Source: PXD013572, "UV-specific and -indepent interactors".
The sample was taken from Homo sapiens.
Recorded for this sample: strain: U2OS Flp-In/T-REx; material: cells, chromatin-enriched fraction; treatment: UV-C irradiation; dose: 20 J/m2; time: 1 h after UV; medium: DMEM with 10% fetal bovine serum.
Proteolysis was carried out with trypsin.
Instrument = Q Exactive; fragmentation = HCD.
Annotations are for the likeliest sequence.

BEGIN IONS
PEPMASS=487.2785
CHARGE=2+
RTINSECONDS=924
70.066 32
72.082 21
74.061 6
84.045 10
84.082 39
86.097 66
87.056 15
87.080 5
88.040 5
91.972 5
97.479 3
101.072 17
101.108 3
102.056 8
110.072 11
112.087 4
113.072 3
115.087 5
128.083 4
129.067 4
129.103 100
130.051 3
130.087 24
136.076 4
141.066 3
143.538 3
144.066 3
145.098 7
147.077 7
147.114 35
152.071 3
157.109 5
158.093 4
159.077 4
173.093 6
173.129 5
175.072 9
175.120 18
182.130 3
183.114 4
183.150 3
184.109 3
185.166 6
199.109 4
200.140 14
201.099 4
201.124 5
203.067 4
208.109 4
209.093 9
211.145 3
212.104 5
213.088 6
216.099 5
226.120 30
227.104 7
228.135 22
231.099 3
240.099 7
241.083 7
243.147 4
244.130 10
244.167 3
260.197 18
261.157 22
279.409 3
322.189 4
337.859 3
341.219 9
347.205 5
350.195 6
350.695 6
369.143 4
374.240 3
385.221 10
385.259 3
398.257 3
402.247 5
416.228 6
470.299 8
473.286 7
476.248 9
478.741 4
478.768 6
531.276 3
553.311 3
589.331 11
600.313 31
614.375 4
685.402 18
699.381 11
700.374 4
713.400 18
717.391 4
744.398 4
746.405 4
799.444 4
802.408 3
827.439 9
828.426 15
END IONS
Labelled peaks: 147.114 -> y1, 261.157 -> y2, 374.240 -> y3, 589.331 -> y5, 385.221 -> b3, 600.313 -> b5, 713.400 -> b6, 827.439 -> b7, 129.103 -> y1-H2O, 130.087 -> y1-NH3, 243.147 -> y2-H2O, 244.130 -> y2-NH3, 685.402 -> a6, 799.444 -> a7, 478.768 -> precursor-NH3 2+, 74.061 -> imm T, 84.082 -> imm K-NH3, 86.097 -> imm L/I, 87.056 -> imm N, 88.040 -> imm D, 101.108 -> imm K, 112.087 -> imm R-NH3
Possible sequences:
1) RIDTNLNK | 0.90
PTMs: none
Molecular formula: C40H72N14O14
Precursor error: +7.4 ppm
Matched intensity: 46%
Bond coverage: 4 of 7
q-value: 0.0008
Protein: Succinate dehydrogenase [ubiquinone] iron-sulfur subunit, mitochondrial (SDHB, P21912)
Neutral mass: 972.542 Da